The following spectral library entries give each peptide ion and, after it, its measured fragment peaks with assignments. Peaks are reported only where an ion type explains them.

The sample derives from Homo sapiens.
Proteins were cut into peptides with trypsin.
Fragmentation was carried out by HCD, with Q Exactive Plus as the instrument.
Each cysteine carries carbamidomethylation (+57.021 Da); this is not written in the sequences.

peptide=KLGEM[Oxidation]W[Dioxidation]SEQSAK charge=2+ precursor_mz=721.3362
101.0712 (5) <imm(Q)>
101.1078 (7) <a1>
102.0555 (3) <imm(E)>
129.1025 (100) <y1-H2O>
130.0865 (15) <y1-NH3>
147.1129 (25) <y1>
200.1392 (4) <y2-H2O>
218.1503 (18) <y2>
224.1758 (6) <b2-H2O>
225.1600 (3) <b2-NH3>
242.1866 (8) <b2>
300.1569 (3) <LGE internal>
305.1819 (18) <y3>
334.1061 (3) <GEM[Oxidation] internal>
345.1406 (3) <SEQ internal>
415.2303 (5) <y4-H2O>
416.2135 (7) <y4-NH3>
428.2529 (4) <b4>
433.2413 (10) <y4>
511.2879 (7) <b5-CH4SO>
562.2831 (7) <y5>
575.2873 (4) <b5>
649.3157 (33) <y6>
849.3708 (3) <y7-H2O>
850.3607 (3) <y7-NH3>
867.3789 (3) <y7>
950.4260 (4) <y8-CH4SO>
1009.4319 (4) <b8>
1014.4216 (3) <y8>
1136.4832 (16) <y10-CH4SO>
1200.4814 (8) <y10>
1249.5735 (8) <y11-CH4SO>
1295.5549 (3) <b11>
Match probability: 90%